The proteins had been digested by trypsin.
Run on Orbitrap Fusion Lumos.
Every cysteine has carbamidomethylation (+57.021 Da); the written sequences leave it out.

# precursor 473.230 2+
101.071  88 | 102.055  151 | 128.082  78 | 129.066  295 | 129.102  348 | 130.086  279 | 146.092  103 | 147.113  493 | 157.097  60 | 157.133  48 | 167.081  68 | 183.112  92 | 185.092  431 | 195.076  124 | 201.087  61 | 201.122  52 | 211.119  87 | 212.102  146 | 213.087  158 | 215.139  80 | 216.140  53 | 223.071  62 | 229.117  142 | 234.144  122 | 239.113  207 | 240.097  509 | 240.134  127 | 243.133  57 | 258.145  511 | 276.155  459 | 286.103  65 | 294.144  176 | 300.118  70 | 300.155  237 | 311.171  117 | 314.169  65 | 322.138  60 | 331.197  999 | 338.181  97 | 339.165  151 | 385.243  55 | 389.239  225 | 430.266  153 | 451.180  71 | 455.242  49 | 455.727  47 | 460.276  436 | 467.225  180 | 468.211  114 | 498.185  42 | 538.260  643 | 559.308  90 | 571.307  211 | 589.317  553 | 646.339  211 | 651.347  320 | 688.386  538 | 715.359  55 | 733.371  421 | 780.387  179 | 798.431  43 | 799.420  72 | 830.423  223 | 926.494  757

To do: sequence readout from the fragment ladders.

Charge 2+ and m/z 473.230 put the neutral mass of the precursor at 944.445 Da.

Beginning at water plus a proton (19.018), read the y ions from the C-terminus:
y1 147.113: +128.095 = K
y2 234.144: +87.031 = S
y3 331.197: +97.053 = P
y4 430.266: +99.069 = V
y5 559.308: +129.042 = E
y6 646.339: +87.031 = S
y7 733.371: +87.032 = S
y8 830.423: +97.052 = P
MH+ exceeds the last y ion by 115.03, corresponding to D

b ions, from the N-terminus, starting at a proton (1.007):
b2 213.087: +212.080 = a gap (could be D + P, in either order)
b3 300.118: +87.031 = S

The assignment is DPSSEVPSK, and calculation gives its mass as 944.445 Da.

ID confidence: 0.99
Ions assigned: imm. E 102.055, y(1)-H2O 129.102, y(1)-NH3 130.086, y(1) 147.113, a(2) 185.092, b(2)-H2O 195.076, b(2) 213.087, y(2) 234.144, b(3) 300.118, y(3)-NH3 314.169, y(3) 331.197, y(4) 430.266, b(5)-H2O 498.185, y(5) 559.308, y(6) 646.339, y(7)-H2O 715.359, y(7) 733.371, y(8) 830.423
Likely interfering peptide: QQVEAIEK (2+, m/z 472.76): y(2) 276.155, y(3) 389.239, y(4) 460.276, y(5) 589.317, y(6) 688.386